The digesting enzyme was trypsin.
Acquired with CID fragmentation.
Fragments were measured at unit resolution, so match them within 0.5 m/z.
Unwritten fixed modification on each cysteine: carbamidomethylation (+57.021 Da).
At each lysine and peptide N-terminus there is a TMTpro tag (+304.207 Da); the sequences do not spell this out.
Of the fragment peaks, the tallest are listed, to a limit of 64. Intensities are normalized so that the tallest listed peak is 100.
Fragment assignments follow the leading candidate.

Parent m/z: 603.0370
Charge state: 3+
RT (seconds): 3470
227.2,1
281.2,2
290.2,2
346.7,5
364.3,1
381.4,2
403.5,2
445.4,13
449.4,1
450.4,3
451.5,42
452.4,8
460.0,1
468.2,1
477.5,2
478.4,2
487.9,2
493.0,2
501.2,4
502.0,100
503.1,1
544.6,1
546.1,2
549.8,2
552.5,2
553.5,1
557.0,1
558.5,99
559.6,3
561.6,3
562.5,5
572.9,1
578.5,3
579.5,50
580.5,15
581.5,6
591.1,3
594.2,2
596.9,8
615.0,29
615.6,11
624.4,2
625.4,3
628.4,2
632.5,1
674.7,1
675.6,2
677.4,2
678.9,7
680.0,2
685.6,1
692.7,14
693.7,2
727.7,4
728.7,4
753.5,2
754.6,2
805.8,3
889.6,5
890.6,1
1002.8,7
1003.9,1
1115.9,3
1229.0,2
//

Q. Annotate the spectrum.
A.
445.4 b5++
451.5 y1+
452.4 y1+ isotope
502.0 b6++
558.5 b7++
561.6 y2-H2O+
562.5 y2-NH3+
579.5 y2+
580.5 y2+ isotope
615.0 b8++
675.6 y3-NH3+
692.7 y3+
693.7 y3+ isotope
805.8 y4+
889.6 b5+
890.6 b5+ isotope
1002.8 b6+
1003.9 b6+ isotope
1115.9 b7+

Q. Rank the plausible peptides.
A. AQQEQLLLQK
Assignment confidence: confident, 99%

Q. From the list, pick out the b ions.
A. b5, b6, b7 and b8.

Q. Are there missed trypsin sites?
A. Missed sites: 0.

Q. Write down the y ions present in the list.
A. y1, y2, y3 and y4.